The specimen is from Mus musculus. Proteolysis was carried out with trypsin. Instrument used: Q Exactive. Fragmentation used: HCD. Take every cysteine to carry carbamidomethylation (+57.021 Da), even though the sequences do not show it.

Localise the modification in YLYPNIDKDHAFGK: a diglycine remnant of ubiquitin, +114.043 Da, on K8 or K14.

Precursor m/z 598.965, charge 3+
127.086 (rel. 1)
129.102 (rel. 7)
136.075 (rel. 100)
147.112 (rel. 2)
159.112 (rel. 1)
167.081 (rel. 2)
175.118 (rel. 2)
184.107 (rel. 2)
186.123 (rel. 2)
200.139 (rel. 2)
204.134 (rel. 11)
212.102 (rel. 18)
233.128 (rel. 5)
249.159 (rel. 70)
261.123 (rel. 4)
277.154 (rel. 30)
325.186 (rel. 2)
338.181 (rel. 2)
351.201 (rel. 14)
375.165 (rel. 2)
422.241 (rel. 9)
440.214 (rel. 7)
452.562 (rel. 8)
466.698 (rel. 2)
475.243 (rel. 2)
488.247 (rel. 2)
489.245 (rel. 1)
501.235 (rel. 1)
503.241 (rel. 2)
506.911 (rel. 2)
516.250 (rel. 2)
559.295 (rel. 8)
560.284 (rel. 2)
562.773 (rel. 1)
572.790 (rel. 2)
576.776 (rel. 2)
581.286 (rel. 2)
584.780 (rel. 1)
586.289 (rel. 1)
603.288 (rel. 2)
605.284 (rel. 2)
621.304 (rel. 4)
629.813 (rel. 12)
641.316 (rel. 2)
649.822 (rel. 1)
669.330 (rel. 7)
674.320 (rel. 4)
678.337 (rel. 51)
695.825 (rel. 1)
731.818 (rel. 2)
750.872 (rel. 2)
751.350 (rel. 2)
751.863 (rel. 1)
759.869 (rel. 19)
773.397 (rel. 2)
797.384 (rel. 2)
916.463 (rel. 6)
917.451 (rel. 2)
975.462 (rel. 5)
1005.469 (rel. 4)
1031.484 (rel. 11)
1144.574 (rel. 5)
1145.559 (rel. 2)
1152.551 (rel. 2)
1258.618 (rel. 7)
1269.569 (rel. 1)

It is K8, and not K14, that fits y2 at 204.134, y3 at 351.201 and y4 at 422.241. YLYPNIDK(gg)DHAFGK, with K8 as the site.

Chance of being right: 0.99
Annotated peaks:
ion	m/z
y1-H2O	129.102
imm. Y	136.075
y1	147.112
int(PN-CO)	184.107
y2-H2O	186.123
y2	204.134
int(PN)	212.102
int(YP-CO)	233.128
a2	249.159
int(YP)	261.123
b2	277.154
int(PNI)	325.186
y3	351.201
int(YPN)	375.165
y4	422.241
b3	440.214
y11^3	452.562
int(LYPN)	488.247
y12^3	506.911
y8^2	516.250
y5	559.295
y9^2	572.790
y10-NH3^2	621.304
y10^2	629.813
y11-H2O^2	669.330
y6	674.320
y11^2	678.337
y12-H2O^2	750.872
y12-NH3^2	751.350
y12^2	759.869
y7	916.463
y8	1031.484
y9	1144.574
y10	1258.618